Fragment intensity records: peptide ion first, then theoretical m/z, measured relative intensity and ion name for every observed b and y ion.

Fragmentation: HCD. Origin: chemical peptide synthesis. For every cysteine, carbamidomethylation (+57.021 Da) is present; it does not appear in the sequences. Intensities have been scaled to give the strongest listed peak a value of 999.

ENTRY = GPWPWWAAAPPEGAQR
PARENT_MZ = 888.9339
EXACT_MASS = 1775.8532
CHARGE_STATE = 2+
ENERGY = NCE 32
mass         I(rel)       Ion
--------------------------------------
155.081      160          b2
175.119      40           y1
303.178      10           y2
341.161      120          b3
431.236      120          y4
438.214      60           b4
560.279      20           y5
624.293      50           b5
657.331      60           y6
718.857      10           y13^2
754.384      999          y7
810.372      40           b6
811.897      20           y14^2
825.421      310          y8
881.409      30           b7
896.458      440          y9
952.446      20           b8
967.496      569          y10
1023.484     20           b9
1153.575     360          y11
1339.654     100          y12
1436.707     270          y13
1622.786     30           y14
END

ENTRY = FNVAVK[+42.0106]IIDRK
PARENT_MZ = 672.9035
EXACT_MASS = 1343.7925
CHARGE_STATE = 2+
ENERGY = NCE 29
mass         I(rel)       Ion
--------------------------------------
147.113      60           y1
262.119      999          b2
303.214      320          y2
361.187      440          b3
407.761      50           y6^2
418.241      120          y3
432.224      250          b4
457.295      80           y7^2
492.814      170          y8^2
531.325      200          y4
542.348      350          y9^2
599.369      210          y10^2
644.409      360          y5
701.398      80           b6
814.515      679          y6
913.583      549          y7
927.566      20           b8
984.620      859          y8
1042.593     30           b9
1083.688     260          y9
1197.731     30           y10
1198.694     30           b10
END

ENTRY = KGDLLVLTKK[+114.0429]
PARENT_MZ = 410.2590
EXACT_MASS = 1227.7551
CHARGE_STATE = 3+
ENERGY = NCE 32
mass         I(rel)       Ion
--------------------------------------
186.124      40           b2
261.156      280          y1
301.151      230          b3
389.251      250          y2
414.235      739          b4
490.298      370          y3
527.319      999          b5
603.382      370          y4
626.387      420          b6
702.451      100          y5
739.471      50           b7
840.519      30           b8
968.614      30           b9
1043.646     20           y8
END

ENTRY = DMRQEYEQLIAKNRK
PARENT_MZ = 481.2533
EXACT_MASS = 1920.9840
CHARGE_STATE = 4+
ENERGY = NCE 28
mass         I(rel)       Ion
--------------------------------------
147.113      150          y1
247.075      68           b2
266.121      41           b4^2
308.698      55           y5^2
330.642      150          b5^2
365.240      110          y6^2
403.176      96           b3
421.579      110          y10^3
421.782      164          y7^2
485.811      410          y8^2
531.234      150          b4
545.352      41           y4
550.333      999          y9^2
559.313      671          y13^3
602.993      164          y14^3
616.389      150          y5
631.864      671          y10^2
660.277      383          b5
696.386      96           y11^2
729.473      82           y6
823.340      82           b6
END

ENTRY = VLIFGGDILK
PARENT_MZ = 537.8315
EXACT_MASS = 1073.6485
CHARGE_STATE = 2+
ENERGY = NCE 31
mass         I(rel)       Ion
--------------------------------------
147.113      50           y1
213.160      849          b2
260.197      100          y2
326.244      120          b3
373.281      80           y3
375.213      20           y7^2
431.755      40           y8^2
488.308      20           y4
545.329      60           y5
602.351      519          y6
749.419      999          y7
862.503      739          y8
975.587      90           y9
END

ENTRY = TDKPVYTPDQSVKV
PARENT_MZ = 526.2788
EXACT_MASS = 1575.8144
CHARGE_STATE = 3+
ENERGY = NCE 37
mass         I(rel)       Ion
--------------------------------------
118.086      134          y1
217.082      224          b2
246.181      775          y2
345.177      149          b3
345.250      89           y3
352.684      45           b6^2
386.714      641          y7^2
403.208      75           b7^2
432.282      224          y4
437.237      60           y8^2
442.230      60           b4
541.298      507          b5
560.340      268          y5
675.367      358          y6
704.361      537          b6
772.420      999          y7
805.409      104          b7
873.468      89           y8
1036.531     30           y9
END